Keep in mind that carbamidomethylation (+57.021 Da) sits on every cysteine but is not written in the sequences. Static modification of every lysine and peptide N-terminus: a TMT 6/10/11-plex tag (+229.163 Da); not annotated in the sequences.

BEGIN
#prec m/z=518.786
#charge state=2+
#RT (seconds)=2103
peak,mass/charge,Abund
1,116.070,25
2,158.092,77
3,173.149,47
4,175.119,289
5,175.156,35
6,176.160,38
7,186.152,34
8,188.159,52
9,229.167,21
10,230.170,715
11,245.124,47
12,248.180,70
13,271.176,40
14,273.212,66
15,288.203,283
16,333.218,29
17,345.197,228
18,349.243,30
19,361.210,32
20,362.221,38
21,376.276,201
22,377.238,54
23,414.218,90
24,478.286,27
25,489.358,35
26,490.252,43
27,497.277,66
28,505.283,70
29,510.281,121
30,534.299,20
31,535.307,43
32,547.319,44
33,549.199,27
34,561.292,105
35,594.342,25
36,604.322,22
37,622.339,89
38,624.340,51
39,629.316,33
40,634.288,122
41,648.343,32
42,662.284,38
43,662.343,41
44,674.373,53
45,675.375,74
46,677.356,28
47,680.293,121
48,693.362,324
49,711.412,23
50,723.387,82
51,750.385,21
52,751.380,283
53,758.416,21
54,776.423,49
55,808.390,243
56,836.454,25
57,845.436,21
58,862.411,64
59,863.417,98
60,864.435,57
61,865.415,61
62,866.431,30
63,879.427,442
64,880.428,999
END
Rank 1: MEALTSR
Estimated confidence: 90%
Runners-up: none in contention
Chemical formula: C40[13C]4H78N11[15N]O14S | Monoisotopic mass: 1035.5586 Da | Intensity explained: 21% | Bond coverage: 5 of 6 | From protein: Prolyl 4-hydroxylase subunit alpha-2 (P4ha2, Q60716) | Species: Mus musculus | Stretches of unproven order: T5-S6
Ions assigned: 175.119 [y1], 547.319 [y5], 361.210 [b1], 490.252 [b2], 561.292 [b3], 674.373 [b4], 158.092 [y1-NH3], 245.124 [y2-NH3], 333.218 [a1], 230.170 [cleaved tag]

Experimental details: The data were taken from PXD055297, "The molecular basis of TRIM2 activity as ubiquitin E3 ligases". The study's record names Homo sapiens and Mus musculus. The study identifies ubiquitination substrates of the E3 ligase TRIM2 with ubiquitin-specific proximity labelling and TMT proteomics in transfected HEK293-T cells, maps TMEM106B ubiquitination sites and interactors, and profiles the full proteome of wild type versus TRIM2/TRIM3 double knockout mouse stem cell-derived neurons. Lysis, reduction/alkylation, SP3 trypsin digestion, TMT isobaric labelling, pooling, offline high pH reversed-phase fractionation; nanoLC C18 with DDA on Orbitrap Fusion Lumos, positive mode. The proteins had been digested by trypsin. Tandem mass spectra were obtained by HCD.